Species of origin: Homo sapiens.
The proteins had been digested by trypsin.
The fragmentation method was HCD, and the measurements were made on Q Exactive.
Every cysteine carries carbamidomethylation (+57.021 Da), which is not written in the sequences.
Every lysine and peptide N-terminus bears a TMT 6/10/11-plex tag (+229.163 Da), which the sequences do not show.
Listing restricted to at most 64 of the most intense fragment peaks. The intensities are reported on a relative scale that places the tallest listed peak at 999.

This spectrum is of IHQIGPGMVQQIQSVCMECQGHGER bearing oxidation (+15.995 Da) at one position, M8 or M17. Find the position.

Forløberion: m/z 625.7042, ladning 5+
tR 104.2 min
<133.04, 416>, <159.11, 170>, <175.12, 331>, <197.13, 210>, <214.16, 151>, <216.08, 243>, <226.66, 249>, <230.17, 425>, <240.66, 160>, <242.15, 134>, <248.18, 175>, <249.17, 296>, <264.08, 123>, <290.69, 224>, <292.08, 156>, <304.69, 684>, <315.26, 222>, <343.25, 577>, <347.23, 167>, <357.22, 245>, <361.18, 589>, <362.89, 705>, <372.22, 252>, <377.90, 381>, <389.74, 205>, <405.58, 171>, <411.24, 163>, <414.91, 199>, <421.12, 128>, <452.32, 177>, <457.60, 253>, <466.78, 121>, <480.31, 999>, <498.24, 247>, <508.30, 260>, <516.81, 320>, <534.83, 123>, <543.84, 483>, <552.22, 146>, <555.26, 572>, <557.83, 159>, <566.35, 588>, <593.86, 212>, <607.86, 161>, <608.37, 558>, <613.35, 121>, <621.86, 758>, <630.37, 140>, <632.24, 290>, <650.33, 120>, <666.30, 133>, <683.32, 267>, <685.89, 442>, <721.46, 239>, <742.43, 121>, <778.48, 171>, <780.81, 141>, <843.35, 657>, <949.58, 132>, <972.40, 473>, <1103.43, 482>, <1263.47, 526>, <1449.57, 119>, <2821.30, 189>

M8 accounts for y10(2+) at 632.24, y9 at 1103.43 and y10 at 1263.47, which M17 cannot do. Site = M8; peptide = IHQIGPGM(+15.99)VQQIQSVCMECQGHGER.

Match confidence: 0.90
Annotated peaks:
133.04	imm. C(cam)
175.12	y1
214.16	int. QI-CO
230.17	intact tag
240.66	b2(2+)
242.15	int. QI
264.08	int. CM-CO
292.08	int. CM
304.69	b3(2+)
315.26	a1
343.25	b1
361.18	y3
389.74	b5(2+)
421.12	int. CME
452.32	a2
466.78	b7(2+)
480.31	b2
498.24	y4
552.22	y9(2+)
555.26	y5
608.37	b3
632.24	y10(2+)
666.30	y6-NH3
683.32	y6
721.46	b4
778.48	b5
780.81	y13-NH3(2+)
843.35	y7
972.40	y8
1103.43	y9
1263.47	y10
1449.57	y12
2821.30	b23